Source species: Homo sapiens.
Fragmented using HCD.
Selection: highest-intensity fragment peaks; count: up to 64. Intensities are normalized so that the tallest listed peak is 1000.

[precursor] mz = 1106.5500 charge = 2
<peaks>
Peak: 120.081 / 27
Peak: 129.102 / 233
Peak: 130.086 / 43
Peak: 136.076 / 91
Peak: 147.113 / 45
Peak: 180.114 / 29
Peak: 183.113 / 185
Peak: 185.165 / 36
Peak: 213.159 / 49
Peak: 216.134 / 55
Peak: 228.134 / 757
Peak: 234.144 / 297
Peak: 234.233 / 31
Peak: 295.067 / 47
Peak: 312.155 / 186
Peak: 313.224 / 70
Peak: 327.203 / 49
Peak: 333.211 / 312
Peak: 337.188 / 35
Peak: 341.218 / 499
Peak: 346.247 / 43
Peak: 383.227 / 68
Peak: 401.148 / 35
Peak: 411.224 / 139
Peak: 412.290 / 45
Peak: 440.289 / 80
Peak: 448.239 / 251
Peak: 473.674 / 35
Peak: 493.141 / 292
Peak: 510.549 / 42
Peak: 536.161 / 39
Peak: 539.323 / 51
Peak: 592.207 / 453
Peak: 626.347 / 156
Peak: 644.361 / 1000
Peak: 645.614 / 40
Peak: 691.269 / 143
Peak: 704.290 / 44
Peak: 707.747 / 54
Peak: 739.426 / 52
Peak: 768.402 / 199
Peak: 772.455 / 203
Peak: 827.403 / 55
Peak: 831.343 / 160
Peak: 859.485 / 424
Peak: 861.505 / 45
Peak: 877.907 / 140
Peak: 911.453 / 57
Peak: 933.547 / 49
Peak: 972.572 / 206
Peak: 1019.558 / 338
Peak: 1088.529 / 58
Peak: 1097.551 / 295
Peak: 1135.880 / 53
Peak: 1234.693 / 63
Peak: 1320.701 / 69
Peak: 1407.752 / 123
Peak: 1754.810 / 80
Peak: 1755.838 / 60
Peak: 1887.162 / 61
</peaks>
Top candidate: AVLVC(cam)DM(ox)SSNFLSKPVDVSK [0.99]
Chemical formula: C95H158N24O32S2
Theoretical neutral mass: 2211.0915 Da
Intensity explained: 45%
Cleavages seen: 9 of 19
Organism: Homo sapiens
Order not fixed by the main ion series: A1-M7, S8-F11, P15-V16
Fragment assignments: immonium F (120.081), y1-H2O (129.102), y1-NH3 (130.086), y1 (147.113), y2-H2O (216.134), y2 (234.144), internal PVD (312.155), y3 (333.211), internal PVDV (411.224), y4 (448.239), y6-H2O (626.347), y6 (644.361), y7 (772.455), y8 (859.485), y9 (972.572), p-H2O^2 (1097.551), y13 (1407.752)